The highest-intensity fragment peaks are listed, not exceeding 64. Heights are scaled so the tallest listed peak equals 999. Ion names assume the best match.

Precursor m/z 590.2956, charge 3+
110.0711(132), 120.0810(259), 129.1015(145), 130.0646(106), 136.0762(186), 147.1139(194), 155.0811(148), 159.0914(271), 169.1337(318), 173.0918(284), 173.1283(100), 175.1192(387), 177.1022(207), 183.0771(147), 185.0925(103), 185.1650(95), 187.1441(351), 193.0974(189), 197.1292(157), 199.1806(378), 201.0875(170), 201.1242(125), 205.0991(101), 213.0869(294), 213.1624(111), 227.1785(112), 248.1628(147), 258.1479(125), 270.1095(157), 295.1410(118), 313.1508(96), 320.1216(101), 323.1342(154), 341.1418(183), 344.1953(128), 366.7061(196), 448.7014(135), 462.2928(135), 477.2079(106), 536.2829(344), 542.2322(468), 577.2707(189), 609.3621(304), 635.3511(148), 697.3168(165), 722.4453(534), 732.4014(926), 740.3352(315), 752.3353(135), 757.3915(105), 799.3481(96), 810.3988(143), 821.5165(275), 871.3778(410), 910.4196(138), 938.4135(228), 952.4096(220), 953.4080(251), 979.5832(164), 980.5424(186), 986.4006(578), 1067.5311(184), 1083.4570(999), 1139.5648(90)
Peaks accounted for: 175.1192 is y1; 536.2829 is y4; 635.3511 is y5; 732.4014 is y6; 366.7061 is y6(2+); 752.3353 is b8; 938.4135 is b9; 910.4196 is a9; 344.1953 is int. PVF; 110.0711 is imm. H; 120.0810 is imm. F; 159.0914 is imm. W
Putative peptide: AVHQGDSGWVPVFVDR
Match probability: 90%
Not ruled out: -
PTMs: none
Molecular formula: C80H117N23O23
Monoisotopic mass: 1767.8693 Da
Error: -2.4 ppm
Explained intensity: 23%
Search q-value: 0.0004
Protein: Cytosolic Fe-S cluster assembly factor NUBP2 (NUBP2, Q3MHY6)
Protein's organism: Bos taurus
Precursor neutral mass: 1767.865 Da

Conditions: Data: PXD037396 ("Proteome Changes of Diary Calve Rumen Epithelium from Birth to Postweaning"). The sample material stems from Bos taurus. The sample: strain: Holstein; material: rumen epithelium. The protein sample was treated with trypsin for digestion. Fragmentation was carried out by HCD, with Q Exactive HF as the instrument.